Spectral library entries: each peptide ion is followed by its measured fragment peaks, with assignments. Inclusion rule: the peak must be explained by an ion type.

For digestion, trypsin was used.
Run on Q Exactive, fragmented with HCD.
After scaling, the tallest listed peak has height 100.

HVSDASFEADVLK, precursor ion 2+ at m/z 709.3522
1181.556 ... 21% y_11
1059.430 ... 21% b_10
597.262 ... 10% b_6
545.326 ... 11% y_5
359.266 ... 6% y_3
286.141 ... 6% internal ADV
277.117 ... 9% internal FE
260.197 ... 19% y_2
237.135 ... 61% b_2
209.140 ... 100% a_2
147.113 ... 29% y_1
130.086 ... 11% y_1-NH3
129.102 ... 38% y_1-H2O
120.081 ... 15% F immonium
110.072 ... 93% H immonium
102.055 ... 13% E immonium
Match confidence: 0.99

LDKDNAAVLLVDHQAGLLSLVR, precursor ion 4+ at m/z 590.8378
1208.681 ... 23% y_11
1093.650 ... 28% y_10
956.592 ... 51% y_9
940.519 ... 12% b_9
939.572 ... 14% y_9-NH3
828.533 ... 97% y_8
827.428 ... 48% b_8
767.454 ... 22% y_14^2
757.497 ... 42% y_7
728.357 ... 53% b_7
710.917 ... 55% y_13^2
701.917 ... 11% y_13-H2O^2
700.472 ... 10% y_6
657.320 ... 32% b_6
654.374 ... 22% y_12^2
645.368 ... 13% y_12-H2O^2
604.838 ... 13% y_11^2
596.329 ... 12% y_11-NH3^2
587.391 ... 47% y_5
547.328 ... 34% y_10^2
480.220 ... 10% internal VDHQ
474.303 ... 100% y_4
472.238 ... 16% b_4
387.269 ... 28% y_3
381.152 ... 13% internal DHQ
352.161 ... 14% internal VDH
301.113 ... 9% internal DNA
274.187 ... 19% y_2
266.124 ... 19% internal HQ
257.160 ... 17% y_2-NH3
253.093 ... 28% internal DH
229.119 ... 11% b_2
227.175 ... 16% internal LL
225.098 ... 9% internal DH-CO
213.160 ... 15% internal VL
201.123 ... 12% a_2
199.180 ... 29% internal LL-CO
186.087 ... 25% internal NA
185.165 ... 24% internal VL-CO
175.119 ... 51% y_1
171.113 ... 24% internal AV
Match confidence: 0.99